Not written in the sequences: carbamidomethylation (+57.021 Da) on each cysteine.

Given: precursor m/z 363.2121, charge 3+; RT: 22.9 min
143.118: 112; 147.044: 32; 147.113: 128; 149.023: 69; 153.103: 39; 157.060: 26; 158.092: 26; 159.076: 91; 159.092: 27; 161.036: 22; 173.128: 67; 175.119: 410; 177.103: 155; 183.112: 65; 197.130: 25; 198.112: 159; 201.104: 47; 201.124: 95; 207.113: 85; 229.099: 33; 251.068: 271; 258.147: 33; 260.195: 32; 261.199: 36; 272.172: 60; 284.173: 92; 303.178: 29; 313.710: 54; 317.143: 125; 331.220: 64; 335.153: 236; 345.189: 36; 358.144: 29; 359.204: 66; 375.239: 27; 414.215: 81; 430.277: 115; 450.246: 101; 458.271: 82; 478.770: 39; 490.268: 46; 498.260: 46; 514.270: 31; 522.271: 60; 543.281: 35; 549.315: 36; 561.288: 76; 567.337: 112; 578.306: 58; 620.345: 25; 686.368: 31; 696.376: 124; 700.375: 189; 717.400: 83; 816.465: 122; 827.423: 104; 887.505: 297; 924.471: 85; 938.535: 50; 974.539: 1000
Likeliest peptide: IRTTTSGVPR
Reliability: toss-up
Alternatives: SALLDEKRR (long shot)
The evidence is split between these peptides.
Peak assignments, taking the likeliest candidate:
143.118: 112 "?"; 147.044: 32 "?"; 147.113: 128 "?"; 149.023: 69 "?"; 153.103: 39 "?"; 157.060: 26 "?"; 158.092: 26 "y1-NH3"; 159.076: 91 "?"; 159.092: 27 "?"; 161.036: 22 "?"; 173.128: 67 "?"; 175.119: 410 "y1"; 177.103: 155 "?"; 183.112: 65 "?"; 197.130: 25 "?"; 198.112: 159 "?"; 201.104: 47 "?"; 201.124: 95 "?"; 207.113: 85 "?"; 229.099: 33 "?"; 251.068: 271 "?"; 258.147: 33 "y5++"; 260.195: 32 "?"; 261.199: 36 "?"; 272.172: 60 "y2"; 284.173: 92 "?"; 303.178: 29 "?"; 313.710: 54 "?"; 317.143: 125 "?"; 331.220: 64 "?"; 335.153: 236 "?"; 345.189: 36 "?"; 358.144: 29 "?"; 359.204: 66 "b7++"; 375.239: 27 "?"; 414.215: 81 "?"; 430.277: 115 "?"; 450.246: 101 "?"; 458.271: 82 "?"; 478.770: 39 "y9-H2O++"; 490.268: 46 "?"; 498.260: 46 "y5-NH3"; 514.270: 31 "?"; 522.271: 60 "?"; 543.281: 35 "?"; 549.315: 36 "?"; 561.288: 76 "?"; 567.337: 112 "?"; 578.306: 58 "?"; 620.345: 25 "?"; 686.368: 31 "?"; 696.376: 124 "?"; 700.375: 189 "b7-NH3"; 717.400: 83 "b7"; 816.465: 122 "b8"; 827.423: 104 "?"; 887.505: 297 "?"; 924.471: 85 "?"; 938.535: 50 "?"; 974.539: 1000 "y9"
Another precursor seems to contribute: YPMEHGVVR (3+), giving y4 430.277, y5 567.337, y6 696.376, y7 827.423, y8 924.471

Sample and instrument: Source organism: Homo sapiens. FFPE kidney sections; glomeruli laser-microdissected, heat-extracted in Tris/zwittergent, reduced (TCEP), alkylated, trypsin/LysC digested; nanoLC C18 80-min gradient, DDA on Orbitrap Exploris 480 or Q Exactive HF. Sample conditions: material: laser-microdissected glomeruli (FFPE kidney biopsy); clinical group: C3 glomerulonephritis. The digesting enzyme was trypsin.